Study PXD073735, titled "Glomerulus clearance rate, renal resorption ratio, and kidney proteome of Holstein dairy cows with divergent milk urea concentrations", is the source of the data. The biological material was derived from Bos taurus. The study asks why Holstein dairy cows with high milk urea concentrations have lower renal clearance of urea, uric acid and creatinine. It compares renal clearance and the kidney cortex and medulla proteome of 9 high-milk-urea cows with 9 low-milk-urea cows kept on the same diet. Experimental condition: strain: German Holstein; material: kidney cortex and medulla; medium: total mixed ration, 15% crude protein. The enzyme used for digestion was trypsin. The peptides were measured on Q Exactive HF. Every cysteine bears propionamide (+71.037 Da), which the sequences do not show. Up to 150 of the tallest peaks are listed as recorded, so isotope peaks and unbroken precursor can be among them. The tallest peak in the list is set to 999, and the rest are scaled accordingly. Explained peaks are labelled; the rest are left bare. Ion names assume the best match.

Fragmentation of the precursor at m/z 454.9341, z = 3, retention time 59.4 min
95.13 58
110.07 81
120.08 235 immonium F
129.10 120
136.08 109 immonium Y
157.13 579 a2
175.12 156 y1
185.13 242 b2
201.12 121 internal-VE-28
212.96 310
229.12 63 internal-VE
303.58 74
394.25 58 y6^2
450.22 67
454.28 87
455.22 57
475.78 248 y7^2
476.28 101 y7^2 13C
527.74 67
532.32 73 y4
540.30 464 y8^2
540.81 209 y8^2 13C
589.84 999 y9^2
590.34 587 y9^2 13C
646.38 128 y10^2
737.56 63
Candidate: ALVEYVRPLFR (99%)
Mods: none
Formula: C65H103N17O15
Theoretical neutral mass: 1361.7820 Da
Error: -1.1 ppm
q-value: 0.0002
Protein: RNA-directed DNA polymerase (EXOC3L2, A0AAA9RVT1)
Residues: 624-634
Organism: Bos taurus
Observed mass: 1361.780 Da
Order taken from the database: V6-R7, P8-F10